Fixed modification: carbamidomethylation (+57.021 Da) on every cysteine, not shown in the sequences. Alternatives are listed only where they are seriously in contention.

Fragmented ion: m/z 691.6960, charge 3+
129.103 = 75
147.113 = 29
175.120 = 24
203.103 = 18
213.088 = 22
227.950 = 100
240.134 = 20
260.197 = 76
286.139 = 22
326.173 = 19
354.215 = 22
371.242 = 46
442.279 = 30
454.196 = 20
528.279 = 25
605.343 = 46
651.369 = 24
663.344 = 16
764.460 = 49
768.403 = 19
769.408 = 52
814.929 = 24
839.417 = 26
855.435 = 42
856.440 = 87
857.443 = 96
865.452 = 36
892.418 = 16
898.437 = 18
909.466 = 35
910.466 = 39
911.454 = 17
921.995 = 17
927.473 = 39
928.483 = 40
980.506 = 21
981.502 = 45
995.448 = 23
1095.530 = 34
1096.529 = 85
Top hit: ETLTGKYGEDSKLIYDLK (probable, 90%)
Modifications: none
Molecular formula: C93H149N21O32
Calculated monoisotopic mass: 2072.0678 Da
Mass error: -0.8 ppm
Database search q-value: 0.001
Order taken from the database: E1-T2, G5-K12, Y15-D16
Labelled peaks:
129.103 = 75 (y1-H2O)
147.113 = 29 (y1)
175.120 = 24 (unknown)
203.103 = 18 (a2)
213.088 = 22 (b2-H2O)
227.950 = 100 (unknown)
240.134 = 20 (unknown)
260.197 = 76 (y2)
286.139 = 22 (unknown)
326.173 = 19 (b3-H2O)
354.215 = 22 (unknown)
371.242 = 46 (unknown)
442.279 = 30 (unknown)
454.196 = 20 (unknown)
528.279 = 25 (unknown)
605.343 = 46 (unknown)
651.369 = 24 (y5)
663.344 = 16 (unknown)
764.460 = 49 (y6)
768.403 = 19 (b14²⁺)
769.408 = 52 (unknown)
814.929 = 24 (y14²⁺)
839.417 = 26 (unknown)
855.435 = 42 (unknown)
856.440 = 87 (y15-H2O²⁺)
857.443 = 96 (unknown)
865.452 = 36 (y15²⁺)
892.418 = 16 (unknown)
898.437 = 18 (b16-H2O²⁺)
909.466 = 35 (unknown)
910.466 = 39 (unknown)
911.454 = 17 (unknown)
921.995 = 17 (y16²⁺)
927.473 = 39 (unknown)
928.483 = 40 (unknown)
980.506 = 21 (unknown)
981.502 = 45 (unknown)
995.448 = 23 (unknown)
1095.530 = 34 (unknown)
1096.529 = 85 (unknown)

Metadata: The study covers Mus musculus and Heterocephalus glaber. The sample: extract: in-gel tryptic digest. Protein cleavage by trypsin. These are HCD spectra acquired on Orbitrap Exploris 480.